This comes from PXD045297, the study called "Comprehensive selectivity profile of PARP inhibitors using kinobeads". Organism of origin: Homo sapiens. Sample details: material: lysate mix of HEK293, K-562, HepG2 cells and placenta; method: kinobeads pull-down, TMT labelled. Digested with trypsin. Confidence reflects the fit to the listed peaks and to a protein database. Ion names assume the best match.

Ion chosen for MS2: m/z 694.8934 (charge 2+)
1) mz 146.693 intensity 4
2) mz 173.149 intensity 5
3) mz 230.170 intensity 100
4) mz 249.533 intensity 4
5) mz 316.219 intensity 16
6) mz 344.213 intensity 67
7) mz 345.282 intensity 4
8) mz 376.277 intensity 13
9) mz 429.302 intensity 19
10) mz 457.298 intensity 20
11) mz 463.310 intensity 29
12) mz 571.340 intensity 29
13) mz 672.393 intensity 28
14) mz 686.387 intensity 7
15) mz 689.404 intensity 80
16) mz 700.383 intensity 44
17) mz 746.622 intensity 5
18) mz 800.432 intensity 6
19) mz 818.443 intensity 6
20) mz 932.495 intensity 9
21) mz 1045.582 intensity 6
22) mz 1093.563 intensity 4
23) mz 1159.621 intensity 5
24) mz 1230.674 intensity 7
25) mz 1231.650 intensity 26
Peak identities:
- 376.28: y1 +K[TMT6plex]
- 463.31: y2 +S
- 689.40: y4 +PE
- 818.44: y5 +E
- 932.50: y6 +N
- 1045.58: y7 +L
- 344.21: b1 +[TMT6plex]-N
- 457.30: b2 +L
- 571.34: b3 +N
- 700.38: b4 +E
- 800.43: y5-H2O
- 316.22: a1
- 429.30: a2
- 672.39: a4
- 686.39: parent-NH3²⁺
- 230.17: whole tag
Interpretation: [TMT6plex]-NLNEPESK[TMT6plex] - high
PTMs: a TMT 6/10/11-plex tag on the N-terminus and a TMT 6/10/11-plex tag on K8
Chemical formula: C54[13C]8H103N13[15N]2O20
Cleavages seen: 6 of 7
Source protein: Serine/threonine-protein kinase MARK2 (MARK2, Q7KZI7)
Location: 655-662
Taxon: Homo sapiens
Residues the ladder does not order: P5-E6